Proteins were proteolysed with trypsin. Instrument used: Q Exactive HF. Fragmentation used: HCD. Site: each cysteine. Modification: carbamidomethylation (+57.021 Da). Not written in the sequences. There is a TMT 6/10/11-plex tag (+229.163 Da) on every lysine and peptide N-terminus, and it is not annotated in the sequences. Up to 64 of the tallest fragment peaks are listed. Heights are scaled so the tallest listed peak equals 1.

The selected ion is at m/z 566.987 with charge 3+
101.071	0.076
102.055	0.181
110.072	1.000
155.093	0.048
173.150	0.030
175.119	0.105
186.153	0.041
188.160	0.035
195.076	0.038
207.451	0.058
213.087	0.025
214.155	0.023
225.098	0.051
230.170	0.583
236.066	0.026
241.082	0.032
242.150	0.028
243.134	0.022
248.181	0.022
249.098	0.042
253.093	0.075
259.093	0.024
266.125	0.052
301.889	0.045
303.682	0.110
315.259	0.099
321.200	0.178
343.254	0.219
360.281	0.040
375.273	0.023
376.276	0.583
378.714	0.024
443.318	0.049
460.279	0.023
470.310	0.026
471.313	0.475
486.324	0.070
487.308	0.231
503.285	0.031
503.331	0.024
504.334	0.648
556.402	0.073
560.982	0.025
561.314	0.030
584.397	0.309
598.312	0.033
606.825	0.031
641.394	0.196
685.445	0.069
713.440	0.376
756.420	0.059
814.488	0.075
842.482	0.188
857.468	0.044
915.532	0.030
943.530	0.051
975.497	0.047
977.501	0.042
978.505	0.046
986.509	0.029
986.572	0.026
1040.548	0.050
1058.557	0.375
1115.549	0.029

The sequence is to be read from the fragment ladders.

The precursor appears at m/z 566.987 with charge 3+; its neutral mass is 1697.939 Da.

For the y series, read from the C-terminus and start from water plus a proton (19.018):
y1 376.276: +357.258 = K(+229.16)
y2 504.334: +128.058 = Q
y3 641.394: +137.060 = H
y4 756.420: +115.026 = D
y5 857.468: +101.048 = T
y6 986.509: +129.041 = E
y7 1115.549: +129.040 = E
From the final y ion to the whole peptide (MH+): 583.40 = residues not identified by this step

The b-ion series, read from the N-terminus, with a start of 1.007 (one proton):
b1 343.254: +342.247 = L/I with the terminal +229.16
b2 471.313: +128.059 = Q
b3 584.397: +113.084 = L/I
b4 713.440: +129.043 = E
b5 842.482: +129.042 = E
b6 943.530: +101.048 = T
b7 1058.557: +115.027 = D
Going from the last b ion to the whole peptide (MH+ minus water): 622.38 = residues not identified by this step

Match = LQLEETDHQK, mass (calc.) = 1697.935 Da. The mass differences alone cannot distinguish L from I.

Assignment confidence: confident, 99%
Matched peaks:
101.071: Q immonium
102.055: E immonium
110.072: H immonium
214.155: int. QL-CO
225.098: int. DH-CO
230.170: whole tag
241.082: int. EE-H2O
242.150: int. QL
243.134: int. LE
253.093: int. DH
259.093: int. EE
266.125: int. HQ
315.259: a1
321.200: y3^2
343.254: b1
376.276: y1
378.714: y4^2
443.318: a2
471.313: b2
486.324: y2-H2O
487.308: y2-NH3
504.334: y2
556.402: a3
560.982: precursor-H2O^3
561.314: precursor-NH3^3
584.397: b3
598.312: b8^2
641.394: y3
685.445: a4
713.440: b4
756.420: y4
814.488: a5
842.482: b5
857.468: y5
915.532: a6
943.530: b6
986.509: y6
1040.548: b7-H2O
1058.557: b7
1115.549: y7